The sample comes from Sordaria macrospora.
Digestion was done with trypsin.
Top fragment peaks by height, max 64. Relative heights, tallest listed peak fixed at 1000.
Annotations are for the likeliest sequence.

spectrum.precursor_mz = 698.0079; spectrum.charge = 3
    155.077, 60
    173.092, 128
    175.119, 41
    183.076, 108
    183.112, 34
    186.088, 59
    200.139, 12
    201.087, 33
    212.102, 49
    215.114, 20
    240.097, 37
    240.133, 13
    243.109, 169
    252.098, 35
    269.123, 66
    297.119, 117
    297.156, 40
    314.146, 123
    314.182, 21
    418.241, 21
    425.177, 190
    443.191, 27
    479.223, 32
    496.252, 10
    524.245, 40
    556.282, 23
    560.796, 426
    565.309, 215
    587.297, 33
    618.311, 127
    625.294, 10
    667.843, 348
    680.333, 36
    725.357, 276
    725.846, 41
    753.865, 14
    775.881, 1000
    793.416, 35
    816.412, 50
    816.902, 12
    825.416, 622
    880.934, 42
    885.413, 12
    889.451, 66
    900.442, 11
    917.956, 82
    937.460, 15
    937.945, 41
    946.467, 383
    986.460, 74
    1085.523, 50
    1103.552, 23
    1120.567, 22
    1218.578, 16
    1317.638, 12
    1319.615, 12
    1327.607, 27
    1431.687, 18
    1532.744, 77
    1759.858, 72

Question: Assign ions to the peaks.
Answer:
| m/z | ion |
|---|---|
| 173.092 | a2 |
| 175.119 | y1 |
| 183.076 | b2-H2O |
| 186.088 | internal GQ |
| 201.087 | b2 |
| 215.114 | y2-NH3 |
| 240.097 | b3-H2O |
| 243.109 | internal GGQ |
| 297.119 | b4-H2O |
| 314.146 | internal AGGQ |
| 314.182 | y3-NH3 |
| 418.241 | y4 |
| 425.177 | b5-H2O |
| 443.191 | b5 |
| 524.245 | b6-H2O |
| 560.796 | y10(2+) |
| 565.309 | y5 |
| 618.311 | y11(2+) |
| 625.294 | b7-H2O |
| 667.843 | y12(2+) |
| 680.333 | y6 |
| 725.357 | y13(2+) |
| 775.881 | y14(2+) |
| 793.416 | y7 |
| 816.412 | y15-H2O(2+) |
| 816.902 | y15-NH3(2+) |
| 825.416 | y15(2+) |
| 880.934 | y16-NH3(2+) |
| 889.451 | y16(2+) |
| 917.956 | y17(2+) |
| 937.460 | y18-H2O(2+) |
| 937.945 | y18-NH3(2+) |
| 946.467 | y18(2+) |
| 1103.552 | y10-NH3 |
| 1218.578 | y11-NH3 |
| 1431.687 | y13-H2O |
| 1532.744 | y14-H2O |
| 1759.858 | y16-H2O |

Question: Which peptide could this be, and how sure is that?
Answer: EAGGQVTDVN[Deamidated]GNRLDFSVGR (confidence 99%)

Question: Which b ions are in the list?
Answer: b2 and b5.

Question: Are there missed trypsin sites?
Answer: Cleavage was missed after R13, for a total of 1.